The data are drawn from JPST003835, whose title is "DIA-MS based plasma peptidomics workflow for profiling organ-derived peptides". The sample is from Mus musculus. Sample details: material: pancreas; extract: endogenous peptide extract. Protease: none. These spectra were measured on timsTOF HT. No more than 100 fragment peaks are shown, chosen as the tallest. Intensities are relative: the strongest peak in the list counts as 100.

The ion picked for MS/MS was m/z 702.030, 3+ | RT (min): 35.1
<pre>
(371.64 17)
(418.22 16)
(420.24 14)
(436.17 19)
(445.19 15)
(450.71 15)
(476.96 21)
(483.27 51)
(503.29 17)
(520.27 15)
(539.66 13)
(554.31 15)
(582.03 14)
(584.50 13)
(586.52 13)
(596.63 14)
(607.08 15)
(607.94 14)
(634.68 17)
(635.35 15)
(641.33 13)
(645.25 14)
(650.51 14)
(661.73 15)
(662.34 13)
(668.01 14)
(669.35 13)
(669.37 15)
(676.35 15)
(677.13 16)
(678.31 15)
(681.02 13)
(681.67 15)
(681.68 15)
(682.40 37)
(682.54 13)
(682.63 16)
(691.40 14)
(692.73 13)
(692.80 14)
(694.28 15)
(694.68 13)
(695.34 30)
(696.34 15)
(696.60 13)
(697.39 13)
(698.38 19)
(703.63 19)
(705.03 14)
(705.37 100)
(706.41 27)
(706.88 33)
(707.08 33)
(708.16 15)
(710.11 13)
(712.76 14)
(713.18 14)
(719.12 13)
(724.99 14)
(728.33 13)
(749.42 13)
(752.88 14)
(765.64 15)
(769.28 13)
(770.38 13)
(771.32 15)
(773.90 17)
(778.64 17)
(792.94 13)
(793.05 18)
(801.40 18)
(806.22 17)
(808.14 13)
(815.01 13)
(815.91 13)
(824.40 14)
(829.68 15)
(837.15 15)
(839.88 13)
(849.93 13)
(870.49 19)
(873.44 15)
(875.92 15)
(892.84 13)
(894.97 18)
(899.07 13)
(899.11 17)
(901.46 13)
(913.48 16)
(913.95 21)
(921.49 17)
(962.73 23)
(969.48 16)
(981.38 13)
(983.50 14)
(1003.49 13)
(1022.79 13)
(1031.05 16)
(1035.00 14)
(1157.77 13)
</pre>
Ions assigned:
682.40 y6
483.27 y8++ +PW
705.37 y12++
773.90 y13++ +H
894.97 y15++ +EL
445.19 b4
695.34 b6 +LH
Top hit: SDLELHPPSYPWSHRGLL (prob. 90%)
Chemical formula: C97H142N26O27; Theoretical neutral mass: 2103.0538 Da; Intensity explained: 16%; Bonds covered: 6 of 17; Protein's organism: Mus musculus